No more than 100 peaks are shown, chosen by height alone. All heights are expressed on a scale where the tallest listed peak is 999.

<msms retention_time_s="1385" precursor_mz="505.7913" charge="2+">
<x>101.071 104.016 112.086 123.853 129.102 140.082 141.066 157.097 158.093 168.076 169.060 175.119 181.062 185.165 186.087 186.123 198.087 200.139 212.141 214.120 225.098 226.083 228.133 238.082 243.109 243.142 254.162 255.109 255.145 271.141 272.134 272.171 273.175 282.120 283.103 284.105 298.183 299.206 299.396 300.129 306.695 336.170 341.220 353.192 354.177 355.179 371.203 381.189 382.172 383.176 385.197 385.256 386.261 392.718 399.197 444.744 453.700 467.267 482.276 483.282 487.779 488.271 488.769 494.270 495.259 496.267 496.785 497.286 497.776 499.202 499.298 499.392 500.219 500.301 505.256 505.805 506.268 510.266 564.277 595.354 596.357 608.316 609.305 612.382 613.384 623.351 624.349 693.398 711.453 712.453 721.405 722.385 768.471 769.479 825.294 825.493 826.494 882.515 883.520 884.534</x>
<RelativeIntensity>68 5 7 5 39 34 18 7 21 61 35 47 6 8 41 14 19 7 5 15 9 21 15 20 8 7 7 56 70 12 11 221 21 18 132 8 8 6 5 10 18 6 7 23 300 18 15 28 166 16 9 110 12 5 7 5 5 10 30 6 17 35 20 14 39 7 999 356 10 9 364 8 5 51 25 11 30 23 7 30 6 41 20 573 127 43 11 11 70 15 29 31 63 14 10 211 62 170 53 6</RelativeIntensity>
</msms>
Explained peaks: 175.119 = y1 +R, 272.171 = y2 +P, 385.256 = y3 +I, 499.298 = y4 +N, 612.382 = y5 +L, 306.695 = y5 2+, 711.453 = y6 +V, 768.471 = y7 +G, 825.493 = y8 +G, 882.515 = y9 +G, 186.087 = b2 +QG, 243.109 = b3 +G, 300.129 = b4 +G, 399.197 = b5 +V, 254.162 = y2-H2O, 255.145 = y2-NH3, 482.276 = y4-NH3, 595.354 = y5-NH3, 298.183 = y5-NH3 2+, 168.076 = b2-H2O, 169.060 = b2-NH3, 225.098 = b3-H2O, 226.083 = b3-NH3, 282.120 = b4-H2O, 283.103 = b4-NH3, 381.189 = b5-H2O, 382.172 = b5-NH3, 494.270 = b6-H2O, 495.259 = b6-NH3, 608.316 = b7-H2O, 609.305 = b7-NH3, 721.405 = b8-H2O, 722.385 = b8-NH3, 101.071 = a1, 158.093 = a2, 272.134 = a4, 371.203 = a5, 496.785 = parent-H2O 2+, 129.102 = internal-GV-CO, 157.097 = internal-GV, 200.139 = internal-LN-CO, 214.120 = internal-GGV, 228.133 = internal-LN, 271.141 = internal-GGGV, 341.220 = internal-LNI, 112.086 = Imm-R-NH3, 273.175 = y2 isotope, 284.105 = b4-NH3 isotope, 383.176 = b5-NH3 isotope, 386.261 = y3 isotope, 483.282 = y4-NH3 isotope, 496.267 = b6-NH3 isotope, 497.286 = parent-H2O 2+ isotope, 500.301 = y4 isotope, 596.357 = y5-NH3 isotope, 613.384 = y5 isotope, 712.453 = y6 isotope, 769.479 = y7 isotope, 826.494 = y8 isotope, 883.520 = y9 isotope
Putative peptide: QGGGVLNIPR, 99%
Molecular formula: C43H75N15O13
Precursor mass error: +1.2 ppm
Share of listed intensity explained: 84%
Bonds covered: 9 of 9
From protein: Alpha-1,3-galactosidase B (glaB, B2UNU8)
Protein's organism: Akkermansia muciniphila
Order not fixed by the main ion series: none

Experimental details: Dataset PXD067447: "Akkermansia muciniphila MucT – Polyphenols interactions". Species of origin: Akkermansia muciniphila ATCC BAA-835. Conditions of this sample: strain: MucT (ATCC BAA-835); material: cells; medium: basal medium; treatment: vehicle control; time: 21 h. Proteins were proteolysed with trypsin. For these measurements the instrument was Orbitrap Exploris 480 and fragmentation was done by HCD.